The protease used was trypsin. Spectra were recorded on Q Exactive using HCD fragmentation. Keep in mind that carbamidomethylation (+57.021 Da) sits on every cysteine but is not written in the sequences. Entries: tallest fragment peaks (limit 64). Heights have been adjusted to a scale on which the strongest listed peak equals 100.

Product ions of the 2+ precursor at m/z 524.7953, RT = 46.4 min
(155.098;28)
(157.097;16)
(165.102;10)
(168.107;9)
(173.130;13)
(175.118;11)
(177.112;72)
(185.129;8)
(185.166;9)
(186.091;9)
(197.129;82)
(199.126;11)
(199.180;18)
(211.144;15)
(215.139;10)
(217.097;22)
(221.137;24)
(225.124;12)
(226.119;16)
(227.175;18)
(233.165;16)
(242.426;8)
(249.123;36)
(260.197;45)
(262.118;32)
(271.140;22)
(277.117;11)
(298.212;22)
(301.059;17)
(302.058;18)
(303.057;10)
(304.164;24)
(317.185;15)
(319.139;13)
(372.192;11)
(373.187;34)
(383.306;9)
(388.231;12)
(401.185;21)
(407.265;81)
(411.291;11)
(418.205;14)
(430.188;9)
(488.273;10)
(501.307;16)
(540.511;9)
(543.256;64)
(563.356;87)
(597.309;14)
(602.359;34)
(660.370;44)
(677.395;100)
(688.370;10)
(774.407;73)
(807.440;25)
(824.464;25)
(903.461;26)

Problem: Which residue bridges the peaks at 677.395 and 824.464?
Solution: The spacing comes out at 147.069. That corresponds to phenylalanine (F), residue mass 147.068.

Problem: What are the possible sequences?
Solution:
* [Gln->pyro-Glu]-QIFNGVFLK | 0.99

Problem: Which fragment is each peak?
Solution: {"157.097": "int(GV)", "197.129": "a2", "225.124": "b2", "260.197": "y2", "262.118": "int(FN)", "271.140": "int(NGV)", "304.164": "int(GVF)", "319.139": "int(FNG)", "372.192": "b3", "407.265": "y3", "418.205": "int(FNGV)", "543.256": "b5", "563.356": "y5", "660.370": "y6-NH3", "677.395": "y6", "807.440": "y7-NH3", "824.464": "y7"}

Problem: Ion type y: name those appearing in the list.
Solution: y2, y3, y5, y6 and y7.

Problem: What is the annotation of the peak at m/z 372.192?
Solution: Peak m/z 372.192 -> b3: the first 3 residues (QIF), charge 1+.

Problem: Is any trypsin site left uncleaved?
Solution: No missed sites.